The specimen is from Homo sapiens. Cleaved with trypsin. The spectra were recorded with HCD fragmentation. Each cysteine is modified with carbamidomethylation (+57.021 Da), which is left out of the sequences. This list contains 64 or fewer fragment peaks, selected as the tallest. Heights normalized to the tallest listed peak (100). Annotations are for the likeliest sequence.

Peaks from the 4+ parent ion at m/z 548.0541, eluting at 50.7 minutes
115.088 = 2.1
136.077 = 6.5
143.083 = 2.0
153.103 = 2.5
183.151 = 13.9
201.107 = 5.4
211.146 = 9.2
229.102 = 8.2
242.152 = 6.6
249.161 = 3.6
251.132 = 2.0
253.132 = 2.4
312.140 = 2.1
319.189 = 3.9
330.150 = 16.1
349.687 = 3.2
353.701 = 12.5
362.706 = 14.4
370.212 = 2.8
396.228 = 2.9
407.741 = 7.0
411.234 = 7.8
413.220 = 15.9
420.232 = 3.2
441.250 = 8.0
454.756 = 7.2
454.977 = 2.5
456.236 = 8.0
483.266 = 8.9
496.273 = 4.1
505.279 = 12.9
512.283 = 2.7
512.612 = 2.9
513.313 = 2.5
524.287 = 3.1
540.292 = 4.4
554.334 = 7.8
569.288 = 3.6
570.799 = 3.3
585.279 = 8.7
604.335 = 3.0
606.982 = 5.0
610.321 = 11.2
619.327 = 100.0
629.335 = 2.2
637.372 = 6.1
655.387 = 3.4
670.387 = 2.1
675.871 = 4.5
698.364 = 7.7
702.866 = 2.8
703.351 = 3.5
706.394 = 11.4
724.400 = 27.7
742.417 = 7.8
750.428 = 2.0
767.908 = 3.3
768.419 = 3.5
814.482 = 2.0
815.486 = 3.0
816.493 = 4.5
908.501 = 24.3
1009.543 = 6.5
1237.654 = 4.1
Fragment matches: 456.24 y4, 585.28 y5, 698.36 y6, 349.69 y6^2, 908.50 y8, 454.76 y8^2, 1009.54 y9, 505.28 y9^2, 570.80 y10^2, 1237.65 y11, 619.33 y11^2, 413.22 y11^3, 675.87 y12^2, 724.40 y13^2, 483.27 y13^3, 767.91 y14^2, 512.28 y14^3, 242.15 b2, 370.21 b3, 441.25 b4, 554.33 b5, 655.39 b6, 742.42 b7, 496.27 y9-18^2, 610.32 y11-18^2, 637.37 b6-18, 183.15 int. PL-28, 201.11 int. PM-28, 211.15 int. PL, 229.10 int. PM, 312.14 int. PMT-18, 330.15 int. PMT, 540.29 int. PLPMT
Ranked matches:
  IQQALTSPLPMTPILEGSHR - 99%
Mods: none | Theoretical neutral mass: 2188.1674 Da | Neutral mass: 2188.187 Da | Order taken from the database: I1-Q2, P13-I14, G17-R20